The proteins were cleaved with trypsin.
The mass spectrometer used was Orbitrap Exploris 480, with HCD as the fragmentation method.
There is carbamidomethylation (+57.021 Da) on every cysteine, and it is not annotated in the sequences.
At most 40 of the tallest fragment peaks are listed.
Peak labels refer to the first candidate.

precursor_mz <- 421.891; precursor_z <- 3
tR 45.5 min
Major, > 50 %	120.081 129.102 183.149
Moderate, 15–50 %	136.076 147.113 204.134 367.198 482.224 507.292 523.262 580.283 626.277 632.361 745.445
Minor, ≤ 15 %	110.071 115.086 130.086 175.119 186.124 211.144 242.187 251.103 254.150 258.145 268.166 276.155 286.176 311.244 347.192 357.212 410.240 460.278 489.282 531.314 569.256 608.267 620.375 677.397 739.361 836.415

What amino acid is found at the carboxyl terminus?
It is lysine (K).

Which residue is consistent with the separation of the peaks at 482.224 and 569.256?
Measured gap 87.032 versus residue mass 87.032: a match to serine (S).

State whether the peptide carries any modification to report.
No reportable modification.

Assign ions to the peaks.
147.113,y1
204.134,y2
367.198,y3
482.224,y4
569.256,y5
626.277,y6
739.361,y7
836.415,y8
129.102,y1-H2O
130.086,y1-NH3
186.124,y2-H2O
608.267,y6-H2O
410.240,b4-H2O
507.292,b5-H2O
254.150,b5-H2O++
620.375,b6-H2O
677.397,b7-H2O
258.145,int(LGS)
268.166,int(PLG)
136.076,imm(Y)

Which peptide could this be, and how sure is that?
EGLKPLGSDYGK
Est. probability: 99%

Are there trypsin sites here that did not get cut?
Missed sites: 0.

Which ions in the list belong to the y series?
y1, y2, y3, y4, y5, y6, y7 and y8.

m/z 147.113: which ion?
The peak at m/z 147.113 comes from y1, that is, the last residue (K), charge 1+.